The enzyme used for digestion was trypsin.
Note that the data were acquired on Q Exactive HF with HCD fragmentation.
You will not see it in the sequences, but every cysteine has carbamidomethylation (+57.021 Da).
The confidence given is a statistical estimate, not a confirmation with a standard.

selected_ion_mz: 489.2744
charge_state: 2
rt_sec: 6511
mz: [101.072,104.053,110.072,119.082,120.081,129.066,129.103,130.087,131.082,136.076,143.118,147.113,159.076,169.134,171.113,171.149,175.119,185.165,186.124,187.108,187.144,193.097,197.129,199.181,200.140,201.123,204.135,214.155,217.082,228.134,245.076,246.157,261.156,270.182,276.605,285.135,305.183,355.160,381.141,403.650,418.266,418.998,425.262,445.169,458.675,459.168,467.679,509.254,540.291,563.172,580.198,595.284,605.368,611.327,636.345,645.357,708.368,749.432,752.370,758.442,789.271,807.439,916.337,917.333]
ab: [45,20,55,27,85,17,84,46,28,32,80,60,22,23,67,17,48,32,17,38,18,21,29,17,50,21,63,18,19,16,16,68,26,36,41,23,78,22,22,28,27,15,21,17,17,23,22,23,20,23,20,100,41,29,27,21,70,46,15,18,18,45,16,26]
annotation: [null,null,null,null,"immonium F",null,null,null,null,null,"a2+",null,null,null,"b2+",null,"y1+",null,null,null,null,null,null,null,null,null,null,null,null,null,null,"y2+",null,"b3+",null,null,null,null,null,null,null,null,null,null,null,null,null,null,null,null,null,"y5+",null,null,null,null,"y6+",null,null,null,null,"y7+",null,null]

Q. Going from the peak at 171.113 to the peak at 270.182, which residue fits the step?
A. The step is 99.069; valine (V) has residue mass 99.068 and matches it.

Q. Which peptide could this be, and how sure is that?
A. {"GIVISFDAR": "99%"}

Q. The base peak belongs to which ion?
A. The peak at m/z 595.284 belongs to y5+, i.e. the last 5 residues (SFDAR), charge 1+.

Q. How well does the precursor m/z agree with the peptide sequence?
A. A theoretical m/z of 489.2744 puts the error at +0.1 ppm.

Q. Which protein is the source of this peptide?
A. Phosphopentomutase (PGM2, Q96G03), residues 100 to 108.